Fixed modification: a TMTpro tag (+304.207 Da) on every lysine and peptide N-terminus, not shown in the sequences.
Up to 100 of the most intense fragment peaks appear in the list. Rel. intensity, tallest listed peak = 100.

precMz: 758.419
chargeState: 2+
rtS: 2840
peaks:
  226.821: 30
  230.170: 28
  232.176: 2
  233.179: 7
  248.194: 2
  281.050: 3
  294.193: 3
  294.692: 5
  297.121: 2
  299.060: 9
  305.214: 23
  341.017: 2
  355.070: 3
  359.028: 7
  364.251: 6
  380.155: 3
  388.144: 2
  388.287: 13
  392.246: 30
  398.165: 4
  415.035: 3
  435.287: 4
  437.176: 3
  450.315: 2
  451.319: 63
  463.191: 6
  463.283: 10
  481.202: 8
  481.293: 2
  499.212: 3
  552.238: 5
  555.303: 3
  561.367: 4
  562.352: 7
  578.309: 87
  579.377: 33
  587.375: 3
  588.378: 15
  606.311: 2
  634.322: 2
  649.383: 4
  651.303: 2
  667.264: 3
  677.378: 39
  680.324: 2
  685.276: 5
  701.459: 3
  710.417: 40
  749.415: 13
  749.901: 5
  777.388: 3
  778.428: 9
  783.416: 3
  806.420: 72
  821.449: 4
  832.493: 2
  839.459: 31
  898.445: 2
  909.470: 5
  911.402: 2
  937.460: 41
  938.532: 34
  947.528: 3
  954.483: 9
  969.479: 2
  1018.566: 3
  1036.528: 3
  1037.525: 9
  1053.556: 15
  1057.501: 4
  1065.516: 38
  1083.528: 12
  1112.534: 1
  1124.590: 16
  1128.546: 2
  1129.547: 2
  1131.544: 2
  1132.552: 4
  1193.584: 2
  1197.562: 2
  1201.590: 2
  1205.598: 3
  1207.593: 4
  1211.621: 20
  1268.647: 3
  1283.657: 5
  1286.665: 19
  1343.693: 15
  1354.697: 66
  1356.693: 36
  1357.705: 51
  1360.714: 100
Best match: SADVEMQK
Est. probability: 0.99
Theoretical neutral mass: 1514.8260 Da | Share of listed intensity explained: 53% | Precursor neutral mass: 1514.823 Da | Order taken from the database: none
Matched peaks:
- 451.319: y1
- 579.377: y2
- 710.417: y3
- 839.459: y4
- 938.532: y5
- 1053.556: y6
- 1124.590: y7
- 392.246: b1
- 463.283: b2
- 578.309: b3
- 677.378: b4
- 806.420: b5
- 937.460: b6
- 1065.516: b7
- 561.367: y2-H2O
- 562.352: y2-NH3
- 821.449: y4-H2O
- 1036.528: y6-NH3
- 364.251: a1
- 435.287: a2
- 649.383: a4
- 778.428: a5
- 909.470: a6
- 1037.525: a7
- 749.415: precursor-H2O++
- 749.901: precursor-NH3++
- 305.214: cleaved tag

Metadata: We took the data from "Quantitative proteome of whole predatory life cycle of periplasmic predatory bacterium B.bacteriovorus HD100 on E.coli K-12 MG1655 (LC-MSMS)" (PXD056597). Species of origin: Bdellovibrio bacteriovorus HD100. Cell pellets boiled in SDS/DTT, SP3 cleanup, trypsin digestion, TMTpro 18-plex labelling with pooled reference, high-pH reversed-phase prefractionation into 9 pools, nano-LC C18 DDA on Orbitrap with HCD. Sample conditions: strain: HD100 and K-12 MG1655; material: cell pellet; genotype: wild type; medium: Ca/HEPES buffer. The proteins had been digested by trypsin. The experiment used Orbitrap Fusion Lumos as its mass spectrometer.